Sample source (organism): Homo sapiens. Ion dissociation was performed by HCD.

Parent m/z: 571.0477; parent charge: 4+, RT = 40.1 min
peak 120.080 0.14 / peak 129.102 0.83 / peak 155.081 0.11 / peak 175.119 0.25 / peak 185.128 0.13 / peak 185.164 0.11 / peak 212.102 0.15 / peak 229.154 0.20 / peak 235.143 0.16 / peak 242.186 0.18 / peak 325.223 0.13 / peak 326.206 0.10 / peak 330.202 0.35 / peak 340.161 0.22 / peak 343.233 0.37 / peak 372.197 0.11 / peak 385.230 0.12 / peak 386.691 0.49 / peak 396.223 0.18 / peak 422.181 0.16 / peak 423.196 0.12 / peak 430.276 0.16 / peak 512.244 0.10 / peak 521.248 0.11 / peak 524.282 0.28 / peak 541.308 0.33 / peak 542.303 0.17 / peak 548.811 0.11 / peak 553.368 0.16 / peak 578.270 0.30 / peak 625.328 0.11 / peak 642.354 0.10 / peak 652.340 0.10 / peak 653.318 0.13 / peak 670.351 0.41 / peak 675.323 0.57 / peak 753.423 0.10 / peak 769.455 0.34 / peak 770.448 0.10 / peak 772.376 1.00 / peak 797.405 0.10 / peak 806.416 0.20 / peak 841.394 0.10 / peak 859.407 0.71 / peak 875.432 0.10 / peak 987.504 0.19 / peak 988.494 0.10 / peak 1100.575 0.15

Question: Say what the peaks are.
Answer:
175.119 → y1
422.181 → y3
521.248 → y4
578.270 → y5
675.323 → y6
772.376 → y7
386.691 → y7++
859.407 → y8
987.504 → y9
806.416 → y16++
242.186 → b2
541.308 → b5
670.351 → b6
841.394 → y8-H2O
797.405 → y16-H2O++
396.223 → b4-NH3
524.282 → b5-NH3
652.340 → b6-H2O
653.318 → b6-NH3
642.354 → a6
155.081 → int PG
185.128 → int AL
212.102 → int PGG
340.161 → int PGGQ
512.244 → int PGGQTA

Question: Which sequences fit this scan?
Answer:
#1 KLGNQEPGGQTALKSPPGVC(+57.02)SR 99%